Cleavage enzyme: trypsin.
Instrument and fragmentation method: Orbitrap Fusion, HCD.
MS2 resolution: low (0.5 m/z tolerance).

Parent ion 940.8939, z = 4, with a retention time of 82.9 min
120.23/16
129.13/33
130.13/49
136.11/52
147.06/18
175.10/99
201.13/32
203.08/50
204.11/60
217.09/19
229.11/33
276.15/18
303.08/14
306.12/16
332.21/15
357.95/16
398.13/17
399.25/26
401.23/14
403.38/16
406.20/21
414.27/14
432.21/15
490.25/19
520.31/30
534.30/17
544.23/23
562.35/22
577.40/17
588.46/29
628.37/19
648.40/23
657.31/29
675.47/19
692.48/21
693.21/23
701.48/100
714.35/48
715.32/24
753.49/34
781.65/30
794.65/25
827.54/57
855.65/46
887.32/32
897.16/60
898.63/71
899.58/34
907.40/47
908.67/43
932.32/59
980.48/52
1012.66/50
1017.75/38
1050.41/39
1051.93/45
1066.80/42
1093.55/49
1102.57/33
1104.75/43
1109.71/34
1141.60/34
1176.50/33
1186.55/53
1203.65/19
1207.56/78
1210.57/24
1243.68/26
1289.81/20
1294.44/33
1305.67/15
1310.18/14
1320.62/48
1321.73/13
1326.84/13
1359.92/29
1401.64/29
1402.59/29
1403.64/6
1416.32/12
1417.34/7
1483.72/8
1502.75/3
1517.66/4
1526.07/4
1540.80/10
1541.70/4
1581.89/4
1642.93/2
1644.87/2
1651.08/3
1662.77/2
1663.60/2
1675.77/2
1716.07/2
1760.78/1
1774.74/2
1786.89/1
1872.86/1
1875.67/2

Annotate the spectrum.
701.48 (y13^2) | 175.10 (a2) | 898.63 (y17^2) | 204.11 (y2) | 827.54 (y8) | 136.11 (immonium Y) | 203.08 (b2) | 1012.66 (y10) | 1093.55 (y20^2) | 714.35 (y7) | 907.40 (y25^3) | 1066.80 (y29^3) | 129.13 (y1-H2O) | 781.65 (y15^2) | 520.31 (y5) | 1401.64 (y13) | 1402.59 (y13 isotope) | 588.46 (y11^2) | 657.31 (y6) | 399.25 (b8^2) | 715.32 (y7 isotope) | 1210.57 (y34^3) | 406.20 (y4) | 147.06 (y1) | 357.95 (y7^2) | 120.23 (immonium F) | 306.12 (b3) | 414.27 (y8^2) | 1526.07 (y28^2)

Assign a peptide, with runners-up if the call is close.
MACGAEFSMLMDCKGNLYSFGCPEYGQLGHNSDGK (99%)

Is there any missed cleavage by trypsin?
1, namely after K14.

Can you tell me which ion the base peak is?
Assignment for m/z 701.48: y13^2, i.e. the last 13 residues (PEYGQLGHNSDGK), charge 2+.

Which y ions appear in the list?
y1, y2, y4, y5, y6, y7, y8, y10, y11, y13, y15, y17, y20, y25, y28, y29 and y34.